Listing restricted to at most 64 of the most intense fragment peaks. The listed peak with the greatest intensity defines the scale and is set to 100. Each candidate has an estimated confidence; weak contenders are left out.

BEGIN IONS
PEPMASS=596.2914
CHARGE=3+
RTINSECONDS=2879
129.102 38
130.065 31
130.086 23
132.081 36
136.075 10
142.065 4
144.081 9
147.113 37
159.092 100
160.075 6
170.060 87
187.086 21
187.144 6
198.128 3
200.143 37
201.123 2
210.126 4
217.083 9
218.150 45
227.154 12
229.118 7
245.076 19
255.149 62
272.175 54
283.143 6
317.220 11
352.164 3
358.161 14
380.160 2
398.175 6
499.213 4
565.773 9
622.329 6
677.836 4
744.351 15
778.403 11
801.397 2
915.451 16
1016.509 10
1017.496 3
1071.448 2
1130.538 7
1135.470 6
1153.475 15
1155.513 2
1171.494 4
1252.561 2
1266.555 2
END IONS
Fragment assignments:
159.092	immonium W
272.175	a(2)
218.150	y(2)
129.102	y(1)-H2O
147.113	y(1)
130.086	y(1)-NH3
245.076	int DE
915.451	y(8)
744.351	y(13)^2
358.161	int LDE
778.403	y(7)
317.220	y(3)
1016.509	y(9)
565.773	y(10)^2
217.083	int DE-CO
1130.538	y(10)
229.118	int LD
622.329	y(11)^2
677.836	y(12)-H2O^2
201.123	y(2)-NH3
Candidate: WLDELNTHSD(+57.02)TTVAK
Posterior probability: 70%
Observed mass: 1785.852 Da

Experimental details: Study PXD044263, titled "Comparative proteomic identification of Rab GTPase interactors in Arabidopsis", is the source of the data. Sample origin: Arabidopsis thaliana. The sample: strain: Col-0; material: roots; treatment: naphthyl acetic acid; dose: 5 µM; time: 3 days after treatment (17 days growth); medium: 0.3x Murashige and Skoog, 1% sucrose, liquid; extract: anti-GFP co-immunoprecipitation of crosslinked microsomes. The digesting enzyme was trypsin. The experiment used Q Exactive as its mass spectrometer.